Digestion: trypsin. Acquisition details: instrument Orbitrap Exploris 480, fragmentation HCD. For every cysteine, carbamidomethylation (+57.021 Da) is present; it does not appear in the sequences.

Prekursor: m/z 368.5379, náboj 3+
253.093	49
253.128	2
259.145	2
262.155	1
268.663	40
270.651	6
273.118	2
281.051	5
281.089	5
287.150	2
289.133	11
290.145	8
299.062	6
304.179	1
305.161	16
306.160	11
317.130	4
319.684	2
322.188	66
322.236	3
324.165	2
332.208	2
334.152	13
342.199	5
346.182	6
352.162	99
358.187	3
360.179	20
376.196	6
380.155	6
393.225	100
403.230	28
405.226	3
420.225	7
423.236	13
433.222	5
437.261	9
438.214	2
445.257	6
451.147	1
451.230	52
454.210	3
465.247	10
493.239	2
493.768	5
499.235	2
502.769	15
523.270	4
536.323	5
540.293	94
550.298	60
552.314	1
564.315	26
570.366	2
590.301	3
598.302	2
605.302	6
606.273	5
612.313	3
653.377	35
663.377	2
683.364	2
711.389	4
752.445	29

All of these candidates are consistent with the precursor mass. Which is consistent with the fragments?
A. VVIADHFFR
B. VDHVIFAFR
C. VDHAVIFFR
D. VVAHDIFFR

VDHVIFAFR, option B. b and y ions matched to peaks: 3 for A, 13 for B, 6 for C and 3 for D.

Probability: 99%
Interpreted peaks: y2 = 322.188; y3 = 393.225; y4 = 540.293; y4^2+ = 270.651; y5 = 653.377; y6 = 752.445; y7^2+ = 445.257; y8^2+ = 502.769; b3 = 352.162; b4 = 451.230; b5 = 564.315; b6 = 711.389; b8^2+ = 465.247; y2-H2O = 304.179; y2-NH3 = 305.161; y3-NH3 = 376.196; y4-NH3 = 523.270; y8-H2O^2+ = 493.768; b3-H2O = 334.152; b4-H2O = 433.222; a3 = 324.165; a4 = 423.236; a5 = 536.323; internal DH = 253.093